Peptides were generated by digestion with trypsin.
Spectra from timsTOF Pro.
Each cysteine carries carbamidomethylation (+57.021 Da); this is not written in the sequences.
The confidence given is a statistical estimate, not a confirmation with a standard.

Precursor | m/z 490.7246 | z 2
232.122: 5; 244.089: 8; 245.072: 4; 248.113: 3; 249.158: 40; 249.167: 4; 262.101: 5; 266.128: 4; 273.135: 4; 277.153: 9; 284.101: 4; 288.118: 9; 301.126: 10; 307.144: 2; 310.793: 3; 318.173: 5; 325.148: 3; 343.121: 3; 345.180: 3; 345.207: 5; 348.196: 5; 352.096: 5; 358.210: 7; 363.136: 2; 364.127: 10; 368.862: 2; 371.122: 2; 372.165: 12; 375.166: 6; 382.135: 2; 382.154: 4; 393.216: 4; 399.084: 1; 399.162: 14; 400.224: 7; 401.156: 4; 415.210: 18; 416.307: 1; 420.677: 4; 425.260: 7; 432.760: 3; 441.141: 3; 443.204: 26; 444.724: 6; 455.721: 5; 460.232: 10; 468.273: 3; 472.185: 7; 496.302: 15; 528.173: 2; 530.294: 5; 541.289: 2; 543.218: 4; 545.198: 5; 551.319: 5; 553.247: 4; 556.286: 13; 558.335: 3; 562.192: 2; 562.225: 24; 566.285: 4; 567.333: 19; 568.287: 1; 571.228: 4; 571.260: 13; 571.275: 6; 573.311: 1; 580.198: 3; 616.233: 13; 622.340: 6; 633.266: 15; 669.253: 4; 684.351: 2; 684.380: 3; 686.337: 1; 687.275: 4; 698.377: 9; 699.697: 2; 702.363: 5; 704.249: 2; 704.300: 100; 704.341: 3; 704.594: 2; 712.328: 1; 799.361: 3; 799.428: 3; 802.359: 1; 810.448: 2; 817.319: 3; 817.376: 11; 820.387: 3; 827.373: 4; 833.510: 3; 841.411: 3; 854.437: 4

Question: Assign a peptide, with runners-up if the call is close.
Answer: YLAAYHQD 99%

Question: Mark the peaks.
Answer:
  244.089 y2-H2O
  245.072 y2-NH3
  249.158 a2
  262.101 y2
  277.153 b2
  348.196 b3
  372.165 internal AYH
  382.135 y3-NH3
  399.162 y3
  415.210 b7-H2O++
  443.204 internal AAYH
  545.198 y4-NH3
  562.225 y4
  616.233 y5-NH3
  633.266 y5
  687.275 y6-NH3
  704.300 y6
  799.361 y7-H2O
  817.376 y7